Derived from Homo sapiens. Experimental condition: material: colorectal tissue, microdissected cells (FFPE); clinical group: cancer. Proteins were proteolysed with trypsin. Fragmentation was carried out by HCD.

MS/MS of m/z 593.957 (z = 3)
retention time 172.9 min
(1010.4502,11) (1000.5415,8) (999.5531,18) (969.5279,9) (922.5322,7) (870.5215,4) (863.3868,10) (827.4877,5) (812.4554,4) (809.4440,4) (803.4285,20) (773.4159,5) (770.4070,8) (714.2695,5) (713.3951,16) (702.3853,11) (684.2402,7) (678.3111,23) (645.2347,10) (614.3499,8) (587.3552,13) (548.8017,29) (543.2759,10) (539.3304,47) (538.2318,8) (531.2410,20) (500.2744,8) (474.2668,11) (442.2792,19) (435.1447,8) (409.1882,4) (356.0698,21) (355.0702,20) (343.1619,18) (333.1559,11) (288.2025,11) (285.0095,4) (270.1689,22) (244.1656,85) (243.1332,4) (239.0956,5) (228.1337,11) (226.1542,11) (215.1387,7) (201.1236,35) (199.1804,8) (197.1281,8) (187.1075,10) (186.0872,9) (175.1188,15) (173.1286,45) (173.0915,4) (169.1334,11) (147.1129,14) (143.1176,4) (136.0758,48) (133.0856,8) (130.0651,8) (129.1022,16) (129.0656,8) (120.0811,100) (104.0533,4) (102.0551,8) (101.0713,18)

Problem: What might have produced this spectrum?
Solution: SLLNDVQFGQFGDDPK
Conf.: confident, 99%

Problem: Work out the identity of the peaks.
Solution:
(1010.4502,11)[y(9)] (1000.5415,8)[unassigned] (999.5531,18)[unassigned] (969.5279,9)[unassigned] (922.5322,7)[unassigned] (870.5215,4)[unassigned] (863.3868,10)[y(8)] (827.4877,5)[unassigned] (812.4554,4)[unassigned] (809.4440,4)[unassigned] (803.4285,20)[unassigned] (773.4159,5)[unassigned] (770.4070,8)[b(7)] (714.2695,5)[unassigned] (713.3951,16)[unassigned] (702.3853,11)[unassigned] (684.2402,7)[unassigned] (678.3111,23)[y(6)] (645.2347,10)[unassigned] (614.3499,8)[unassigned] (587.3552,13)[unassigned] (548.8017,29)[unassigned] (543.2759,10)[b(5)] (539.3304,47)[unassigned] (538.2318,8)[unassigned] (531.2410,20)[y(5)] (500.2744,8)[unassigned] (474.2668,11)[unassigned] (442.2792,19)[unassigned] (435.1447,8)[unassigned] (409.1882,4)[unassigned] (356.0698,21)[unassigned] (355.0702,20)[unassigned] (343.1619,18)[internal LND] (333.1559,11)[internal QFG] (288.2025,11)[unassigned] (285.0095,4)[unassigned] (270.1689,22)[unassigned] (244.1656,85)[y(2)] (243.1332,4)[unassigned] (239.0956,5)[unassigned] (228.1337,11)[unassigned] (226.1542,11)[y(2)-H2O] (215.1387,7)[unassigned] (201.1236,35)[b(2)] (199.1804,8)[unassigned] (197.1281,8)[unassigned] (187.1075,10)[unassigned] (186.0872,9)[unassigned] (175.1188,15)[unassigned] (173.1286,45)[a(2)] (173.0915,4)[unassigned] (169.1334,11)[unassigned] (147.1129,14)[y(1)] (143.1176,4)[unassigned] (136.0758,48)[unassigned] (133.0856,8)[unassigned] (130.0651,8)[unassigned] (129.1022,16)[y(1)-H2O] (129.0656,8)[unassigned] (120.0811,100)[imm. F] (104.0533,4)[unassigned] (102.0551,8)[unassigned] (101.0713,18)[imm. Q]
Apparently also in the isolation window: C[Carbamidomethyl]SSFMAPPVTDLGELR (3+), giving y(1) 175.1188, y(2) 288.2025, y(4) 474.2668, y(5) 587.3552, y(7) 803.4285, y(9) 999.5531